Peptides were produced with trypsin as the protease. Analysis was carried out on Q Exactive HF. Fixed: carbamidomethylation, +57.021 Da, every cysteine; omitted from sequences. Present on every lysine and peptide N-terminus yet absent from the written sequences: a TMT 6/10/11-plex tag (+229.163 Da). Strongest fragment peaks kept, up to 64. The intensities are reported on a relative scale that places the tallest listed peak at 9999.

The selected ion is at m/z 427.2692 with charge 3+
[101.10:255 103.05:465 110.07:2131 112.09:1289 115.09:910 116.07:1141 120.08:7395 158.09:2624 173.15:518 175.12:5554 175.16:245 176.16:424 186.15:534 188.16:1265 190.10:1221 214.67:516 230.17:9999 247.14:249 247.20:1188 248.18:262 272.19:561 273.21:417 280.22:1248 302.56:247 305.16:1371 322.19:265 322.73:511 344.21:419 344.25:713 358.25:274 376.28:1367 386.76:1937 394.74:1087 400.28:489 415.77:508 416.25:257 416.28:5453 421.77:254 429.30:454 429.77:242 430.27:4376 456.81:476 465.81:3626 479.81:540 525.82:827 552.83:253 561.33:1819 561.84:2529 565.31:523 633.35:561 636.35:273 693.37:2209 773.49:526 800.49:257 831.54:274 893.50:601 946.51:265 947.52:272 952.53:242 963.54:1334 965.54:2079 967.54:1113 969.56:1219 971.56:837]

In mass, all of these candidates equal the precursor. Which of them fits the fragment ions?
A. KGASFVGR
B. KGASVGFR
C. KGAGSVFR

C

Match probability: 0.99
Peaks accounted for:
ion	m/z
y1	175.12
y2	322.19
y5	565.31
y6	636.35
y7	693.37
b2^2	322.73
b3^2	358.25
b4^2	386.76
b5^2	430.27
b6^2	479.81
y1-NH3	158.09
y2-NH3	305.16
imm. R-NH3	112.09
imm. F	120.08
tag ion	230.17